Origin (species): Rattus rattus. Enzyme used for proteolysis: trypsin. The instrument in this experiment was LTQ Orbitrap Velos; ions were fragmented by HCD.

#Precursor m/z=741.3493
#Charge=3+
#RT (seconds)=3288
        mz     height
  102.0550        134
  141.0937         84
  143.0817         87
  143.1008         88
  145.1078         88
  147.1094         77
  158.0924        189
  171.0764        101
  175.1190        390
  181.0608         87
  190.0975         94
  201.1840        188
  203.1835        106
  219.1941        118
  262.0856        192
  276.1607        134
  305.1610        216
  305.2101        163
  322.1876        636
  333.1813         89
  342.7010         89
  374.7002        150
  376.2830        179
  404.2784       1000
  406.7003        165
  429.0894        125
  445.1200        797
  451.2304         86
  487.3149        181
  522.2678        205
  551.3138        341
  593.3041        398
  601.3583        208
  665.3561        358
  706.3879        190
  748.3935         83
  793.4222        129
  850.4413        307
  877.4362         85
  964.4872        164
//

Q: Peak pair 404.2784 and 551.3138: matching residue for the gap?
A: It works out to 147.0354, which fits methionine (M) with oxidation (residue mass 147.0354).

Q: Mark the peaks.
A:
175.1190,y1 +R
322.1876,y2 +F
451.2304,y3 +E
522.2678,y4 +A
593.3041,y5 +A
706.3879,y6 +L
793.4222,y7 +S
850.4413,y8 +G
964.4872,y9 +N
404.2784,b1 +[iTRAQ8plex]-V
551.3138,b2 +M[Oxidation]
665.3561,b3 +N
158.0924,y1-NH3
305.1610,y2-NH3
487.3149,b2-CH4SO
601.3583,b3-CH4SO
748.3935,b4-CH4SO
877.4362,b5-CH4SO
376.2830,a1
143.0817,internal-AA
262.0856,internal-M[Oxidation]N
102.0550,imm(E)
305.2101,whole tag

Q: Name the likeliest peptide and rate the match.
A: [iTRAQ8plex]-VM[Oxidation]NM[Oxidation]EESTNGSLAAEFR (almost certain)

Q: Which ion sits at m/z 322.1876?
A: The annotation at m/z 322.1876 is y2, which stands for the last 2 residues (FR), charge 1+.

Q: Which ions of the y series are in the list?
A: y1, y2, y3, y4, y5, y6, y7, y8 and y9.